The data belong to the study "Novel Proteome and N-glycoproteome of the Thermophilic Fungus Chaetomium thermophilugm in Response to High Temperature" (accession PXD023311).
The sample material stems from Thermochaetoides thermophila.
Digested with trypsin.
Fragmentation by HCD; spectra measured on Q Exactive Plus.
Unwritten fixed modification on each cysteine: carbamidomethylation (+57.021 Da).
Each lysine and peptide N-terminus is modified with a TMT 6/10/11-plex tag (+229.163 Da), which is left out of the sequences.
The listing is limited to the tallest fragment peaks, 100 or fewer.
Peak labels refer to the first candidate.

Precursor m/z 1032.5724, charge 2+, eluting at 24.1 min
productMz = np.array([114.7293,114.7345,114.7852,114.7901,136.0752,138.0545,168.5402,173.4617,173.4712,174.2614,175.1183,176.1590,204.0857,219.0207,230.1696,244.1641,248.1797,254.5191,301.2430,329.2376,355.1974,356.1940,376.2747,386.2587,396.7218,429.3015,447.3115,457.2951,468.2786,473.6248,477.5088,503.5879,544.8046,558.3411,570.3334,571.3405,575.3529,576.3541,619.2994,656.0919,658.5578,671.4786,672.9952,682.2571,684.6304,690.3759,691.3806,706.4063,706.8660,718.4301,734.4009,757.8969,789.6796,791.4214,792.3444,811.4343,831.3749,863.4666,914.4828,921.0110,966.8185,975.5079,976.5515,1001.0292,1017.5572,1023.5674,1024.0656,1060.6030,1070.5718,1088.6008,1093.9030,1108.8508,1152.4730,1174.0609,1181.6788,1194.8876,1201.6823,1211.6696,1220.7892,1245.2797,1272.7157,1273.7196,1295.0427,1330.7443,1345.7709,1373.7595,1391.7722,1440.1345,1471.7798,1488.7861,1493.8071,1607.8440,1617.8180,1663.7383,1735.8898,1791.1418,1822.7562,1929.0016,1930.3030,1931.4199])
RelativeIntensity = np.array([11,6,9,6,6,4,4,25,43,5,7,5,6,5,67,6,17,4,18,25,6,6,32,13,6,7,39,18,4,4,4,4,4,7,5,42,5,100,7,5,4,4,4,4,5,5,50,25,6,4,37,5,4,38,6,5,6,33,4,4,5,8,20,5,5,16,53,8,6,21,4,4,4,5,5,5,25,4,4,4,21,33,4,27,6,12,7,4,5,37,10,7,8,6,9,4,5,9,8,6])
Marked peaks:
376.2747 y1 +K
447.3115 y2 +A
576.3541 y3 +E
691.3806 y4 +N[+0.9840]
863.4666 y6 +AT
976.5515 y7 +L
1273.7196 y10 +PSL
1330.7443 y11 +G
1493.8071 y12 +Y
1607.8440 y13 +N
1735.8898 y15 +GA
329.2376 b1 +V
386.2587 b2 +G
457.2951 b3 +A
571.3405 b4 +N
734.4009 b5 +Y
791.4214 b6 +G
975.5079 b8 +PS
1088.6008 b9 +L
1201.6823 b10 +L
1272.7157 b11 +A
1373.7595 b12 +T
1488.7861 b13 +N[+0.9840]
1617.8180 b14 +E
558.3411 y3-H2O
1070.5718 b9-H2O
301.2430 a1
429.3015 a3
706.4063 a5
1060.6030 a9
1345.7709 a12
1023.5674 precursor-H2O++
1024.0656 precursor-NH3++
355.1974 int GPSL
136.0752 immonium Y
230.1696 tag ion
Leading candidate: VGANYGPSLLATN[+0.9840]EAK, secure
Mass error: -0.1 ppm
Backbone bonds with an ion: 14 of 15
Protein's organism: Chaetomium thermophilum
Residues whose order the peaks leave open: P7-S8